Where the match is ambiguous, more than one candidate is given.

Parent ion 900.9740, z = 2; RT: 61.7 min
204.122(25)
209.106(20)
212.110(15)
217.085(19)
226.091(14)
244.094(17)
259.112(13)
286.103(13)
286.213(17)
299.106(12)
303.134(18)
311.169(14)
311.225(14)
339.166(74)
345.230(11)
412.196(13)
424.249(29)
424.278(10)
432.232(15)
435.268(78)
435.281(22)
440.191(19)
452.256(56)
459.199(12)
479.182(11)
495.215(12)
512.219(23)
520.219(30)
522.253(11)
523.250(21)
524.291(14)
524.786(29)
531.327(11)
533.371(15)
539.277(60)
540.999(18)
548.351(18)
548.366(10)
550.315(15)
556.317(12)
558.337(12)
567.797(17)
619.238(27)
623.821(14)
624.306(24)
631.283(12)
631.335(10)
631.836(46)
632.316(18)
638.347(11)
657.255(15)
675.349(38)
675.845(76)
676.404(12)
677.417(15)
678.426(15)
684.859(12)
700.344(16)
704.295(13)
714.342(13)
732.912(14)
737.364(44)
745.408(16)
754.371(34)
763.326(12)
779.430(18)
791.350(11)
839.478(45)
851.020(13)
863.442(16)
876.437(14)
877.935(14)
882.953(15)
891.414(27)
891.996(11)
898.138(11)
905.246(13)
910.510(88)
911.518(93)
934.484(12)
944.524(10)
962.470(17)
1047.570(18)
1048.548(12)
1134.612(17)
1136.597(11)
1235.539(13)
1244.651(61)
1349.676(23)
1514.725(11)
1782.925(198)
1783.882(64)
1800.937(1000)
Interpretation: [Gln->pyro-Glu]-QNLLSQSHAYQIFLR (50%) or [Gln->pyro-Glu]-QNLLSQSHAYQLFLR (50%)
Neutral mass: 1799.933 Da
Fragment annotation (best match): 435.268 (y3), 548.351 (y4), 676.404 (y5), 839.478 (y6), 910.510 (y7), 1047.570 (y8), 524.291 (y8²⁺), 1134.612 (y9), 567.797 (y9²⁺), 631.836 (y10²⁺), 1349.676 (y11), 675.349 (y11²⁺), 339.166 (b3), 452.256 (b4), 539.277 (b5), 754.371 (b7), 962.470 (b9), 531.327 (y4-NH3), 1244.651 (y10-H2O), 779.430 (y13-H2O²⁺), 522.253 (b5-NH3), 311.169 (a3), 1800.937 (precursor), 440.191 (internal SQSH), 459.199 (internal SHAY), 911.518 (y7 13C)

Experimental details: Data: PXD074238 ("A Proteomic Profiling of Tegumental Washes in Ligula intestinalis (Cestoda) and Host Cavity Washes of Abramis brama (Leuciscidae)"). Experimental condition: extract: PBS wash with protease inhibitors. Proteins were subjected to digestion with trypsin. What were the spectra measured on? timsTOF Pro.